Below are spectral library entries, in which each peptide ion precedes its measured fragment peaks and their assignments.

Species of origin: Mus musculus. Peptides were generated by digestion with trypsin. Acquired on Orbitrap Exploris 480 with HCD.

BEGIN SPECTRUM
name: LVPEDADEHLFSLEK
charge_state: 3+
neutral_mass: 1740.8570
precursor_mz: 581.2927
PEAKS
#1 110.071 385 imm H
#2 120.081 459 imm F
#3 129.102 553 y1-H2O+
#4 130.087 284 y1-NH3+
#5 133.043 301
#6 136.076 526
#7 143.118 120
#8 147.113 607 y1+
#9 157.134 407
#10 159.092 242
#11 169.098 139
#12 175.119 283
#13 185.129 414
#14 185.165 855 a2+
#15 187.144 308
#16 189.106 261
#17 197.130 195
#18 199.109 201
#19 199.181 387
#20 201.124 162
#21 213.087 124
#22 213.160 348 b2+
#23 215.140 467
#24 226.121 272
#25 227.102 199
#26 227.175 154
#27 249.159 137
#28 251.105 139
#29 258.145 136 y2-H2O+
#30 262.086 187
#31 272.174 125
#32 276.156 167 y2+
#33 326.170 153 int(VPE)
#34 331.201 188
#35 342.129 181 int(PED)
#36 355.163 316
#37 375.171 132
#38 397.209 115
#39 435.274 138
#40 458.766 125
#41 459.260 135
#42 471.754 163
#43 472.263 175
#44 476.274 115 y4+
#45 490.272 127
#46 509.268 179
#47 510.577 1000 y13+++
#48 516.293 597
#49 528.195 131 int(PEDAD)
#50 563.284 197
#51 573.320 124
#52 576.320 167
#53 616.364 170
#54 623.347 198 y5+
#55 628.318 177
#56 634.321 201
#57 652.315 268 y11++
#58 666.786 126
#59 671.349 113
#60 672.379 140
#61 684.842 142
#62 700.354 123
#63 707.828 221 y12-H2O++
#64 714.876 143
#65 716.835 290 y12++
#66 717.348 157
#67 720.400 257
#68 721.826 160
#69 725.333 195
#70 725.861 153
#71 736.426 166 y6+
#72 747.394 159
#73 751.385 216
#74 756.383 177
#75 756.866 130
#76 757.346 250
#77 762.387 149
#78 763.403 385
#79 763.894 475
#80 765.362 658 y13++
#81 781.888 133
#82 786.472 139
#83 801.370 157
#84 813.436 134
#85 814.422 245
#86 814.910 211
#87 818.433 167
#88 819.464 165
#89 827.386 138
#90 849.442 215
#91 876.450 225
#92 877.446 471
#93 889.457 209
#94 919.494 271
#95 943.505 181
#96 948.502 142
#97 976.513 281
#98 1047.532 143
#99 1117.565 149 y9+
#100 1255.609 132
END SPECTRUM
Chance of being right: 0.99

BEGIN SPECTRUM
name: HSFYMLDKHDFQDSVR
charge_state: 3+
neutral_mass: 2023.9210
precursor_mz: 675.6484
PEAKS
#1 110.071 1000 imm H
#2 110.081 35
#3 120.081 206 imm F
#4 129.102 312
#5 130.086 45
#6 136.076 171 imm Y
#7 138.066 49
#8 147.113 64
#9 159.091 46
#10 169.092 47
#11 175.101 41
#12 175.119 454 y1+
#13 185.164 43
#14 187.144 35
#15 197.103 60 a2+
#16 200.139 47
#17 225.098 357 b2+
#18 228.135 280
#19 231.096 45
#20 231.124 42
#21 242.153 37
#22 257.161 121 y2-NH3+
#23 274.190 45 y2+
#24 304.097 88
#25 341.220 173
#26 361.222 148 y3+
#27 372.163 58 b3+
#28 373.257 585
#29 375.170 44
#30 398.165 41
#31 403.166 133
#32 440.291 70
#33 471.256 52
#34 474.235 49
#35 488.277 46
#36 502.234 449 y8++
#37 506.281 95
#38 507.287 132
#39 535.225 47 b4+
#40 557.776 40 y9-NH3++
#41 562.243 54
#42 566.280 266 y9++
#43 571.264 91 b9-H2O++
#44 604.308 53 y5+
#45 609.298 48
#46 612.412 44
#47 619.344 39
#48 624.294 42
#49 628.774 39 b10-H2O++
#50 637.789 73 b10++
#51 638.279 46
#52 641.309 102
#53 648.285 40
#54 658.327 123
#55 659.317 234
#56 663.646 36
#57 663.980 89
#58 666.315 90
#59 666.854 44
#60 669.644 387 prec-H2O+++
#61 669.980 549 prec-NH3+++
#62 680.331 49 y11++
#63 699.346 171
#64 703.327 63
#65 737.352 36 y12-NH3++
#66 742.675 75
#67 745.859 47 y12++
#68 746.362 55 y12++ isotope
#69 746.858 56 y12++ 2nd isotope
#70 751.375 252 y6+
#71 761.352 48 b6-H2O+
#72 785.383 41
#73 812.428 134
#74 818.880 43 y13-NH3++
#75 827.391 116 y13++
#76 832.874 41 b13++
#77 866.401 415 y7+
#78 876.377 93 b14++
#79 883.407 56
#80 891.418 97
#81 891.916 152 y14-H2O++
#82 894.379 170 b7+
#83 900.927 193 y14++
#84 901.422 264 y14++ isotope
#85 911.490 226
#86 918.443 48
#87 935.435 55 y15-H2O++
#88 944.442 412 y15++
#89 947.435 37
#90 949.427 61
#91 998.959 41
#92 1003.456 217 y8+
#93 1010.566 213
#94 1016.507 46
#95 1017.497 43
#96 1022.482 65 b8+
#97 1113.499 64
#98 1123.647 74
#99 1131.545 61 y9+
#100 1246.588 93 y10+
END SPECTRUM
Chance of being right: 0.99

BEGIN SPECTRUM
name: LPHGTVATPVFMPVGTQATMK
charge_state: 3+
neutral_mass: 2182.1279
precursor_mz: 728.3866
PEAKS
#1 110.071 36 imm H
#2 115.086 16
#3 120.070 29
#4 120.081 571 imm F
#5 124.515 16
#6 129.102 42 y1-H2O+
#7 136.076 163
#8 147.113 37 y1+
#9 169.134 185 int(PV-CO)
#10 177.537 13
#11 197.129 103 int(PV)
#12 200.140 33
#13 203.119 15 b4++
#14 217.138 20
#15 251.121 30
#16 278.114 48
#17 278.152 19 y2+
#18 328.171 19 int(MPV)
#19 344.197 36 int(PVF)
#20 348.204 17 b3+
#21 379.202 12 y3+
#22 380.210 21 b8-H2O++
#23 398.186 13
#24 415.730 91
#25 428.739 89 b9-H2O++
#26 437.744 87 b9++
#27 450.238 28 y4+
#28 457.746 24 y9-H2O++
#29 466.748 380 y9++
#30 473.280 32
#31 474.772 13
#32 478.273 23 b10-H2O++
#33 487.277 80 b10++
#34 507.268 17
#35 524.186 14
#36 524.676 19
#37 532.266 69 y10++
#38 533.181 64
#39 538.807 15
#40 546.814 26
#41 551.804 45 b11-H2O++
#42 554.298 19 int(PVGTQA)
#43 560.812 79 b11++
#44 561.306 37
#45 563.288 20
#46 578.301 24 y5+
#47 581.207 15
#48 587.330 14 b6-H2O+
#49 589.722 38
#50 590.231 19
#51 601.216 18
#52 605.343 27 b6+
#53 606.717 31
#54 615.217 14
#55 637.332 34
#56 646.329 30 y12-H2O++
#57 655.341 27 y12++
#58 664.350 19
#59 672.229 17
#60 676.377 49 b7+
#61 679.350 26 y6+
#62 710.346 18
#63 718.360 16 y7-H2O+
#64 733.407 32
#65 734.394 19
#66 736.367 271 y7+
#67 745.377 18 y14-H2O++
#68 759.414 140 b8-H2O+
#69 763.412 50
#70 768.379 19
#71 777.430 210 b8+
#72 777.615 19
#73 786.381 24
#74 788.249 28
#75 835.439 127 y8+
#76 837.425 17
#77 861.442 23
#78 910.484 30
#79 914.476 48 y9-H2O+
#80 932.488 1000 y9+
#81 951.316 39
#82 973.548 304 b10+
#83 1008.502 16
#84 1063.524 111 y10+
#85 1065.348 130
#86 1066.367 89
#87 1092.614 20
#88 1102.595 25 b11-H2O+
#89 1120.623 243 b11+
#90 1150.439 19
#91 1151.464 16
#92 1178.452 69
#93 1179.430 30
#94 1210.606 87 y11+
#95 1212.427 26
#96 1229.459 22
#97 1251.660 104 b12+
#98 1253.681 25
#99 1309.481 21
#100 1343.471 37
END SPECTRUM
Chance of being right: 0.99